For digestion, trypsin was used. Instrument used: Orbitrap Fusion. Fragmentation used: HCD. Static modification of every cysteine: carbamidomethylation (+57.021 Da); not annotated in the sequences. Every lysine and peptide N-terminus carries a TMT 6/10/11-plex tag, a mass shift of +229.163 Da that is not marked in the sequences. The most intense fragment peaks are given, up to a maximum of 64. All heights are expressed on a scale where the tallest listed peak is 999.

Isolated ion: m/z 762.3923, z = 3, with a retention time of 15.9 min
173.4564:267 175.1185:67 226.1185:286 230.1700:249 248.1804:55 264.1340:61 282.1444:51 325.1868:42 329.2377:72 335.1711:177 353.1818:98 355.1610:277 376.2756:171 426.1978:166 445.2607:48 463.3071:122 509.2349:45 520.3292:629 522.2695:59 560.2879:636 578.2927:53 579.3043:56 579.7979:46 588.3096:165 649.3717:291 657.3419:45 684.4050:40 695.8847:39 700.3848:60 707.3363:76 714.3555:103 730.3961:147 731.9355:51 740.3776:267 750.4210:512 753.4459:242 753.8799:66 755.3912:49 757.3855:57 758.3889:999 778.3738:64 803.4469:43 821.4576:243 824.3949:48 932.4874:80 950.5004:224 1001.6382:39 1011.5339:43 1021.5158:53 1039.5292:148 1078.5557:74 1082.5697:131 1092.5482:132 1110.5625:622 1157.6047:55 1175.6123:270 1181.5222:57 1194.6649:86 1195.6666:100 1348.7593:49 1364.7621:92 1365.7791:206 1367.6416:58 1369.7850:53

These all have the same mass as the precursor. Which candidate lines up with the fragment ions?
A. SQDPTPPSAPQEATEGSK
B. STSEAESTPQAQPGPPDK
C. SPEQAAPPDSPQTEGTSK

Answer: A

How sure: firm
Ions assigned: y1 at 376.2756, y2 at 463.3071, y3 at 520.3292, y4 at 649.3717, y4++ at 325.1868, y5 at 750.4210, y6 at 821.4576, y7 at 950.5004, y8 at 1078.5557, y9 at 1175.6123, y9++ at 588.3096, b2 at 445.2607, b3 at 560.2879, b4 at 657.3419, b5 at 758.3889, b8 at 1039.5292, b9 at 1110.5625, y6-H2O at 803.4469, y7-H2O at 932.4874, y9-H2O at 1157.6047, y9-H2O++ at 579.3043, y9-NH3++ at 579.7979, y13-H2O++ at 755.3912, b5-H2O at 740.3776, b8-H2O at 1021.5158, b9-H2O at 1092.5482, a5 at 730.3961, a8 at 1011.5339, a9 at 1082.5697, int(PQ) at 226.1185, int(PPS-H2O) at 264.1340, int(PPS) at 282.1444, int(PPSA) at 353.1818, int(PQE) at 355.1610, int(APQE) at 426.1978, int(PPSAPQ) at 578.2927, cleaved tag at 230.1700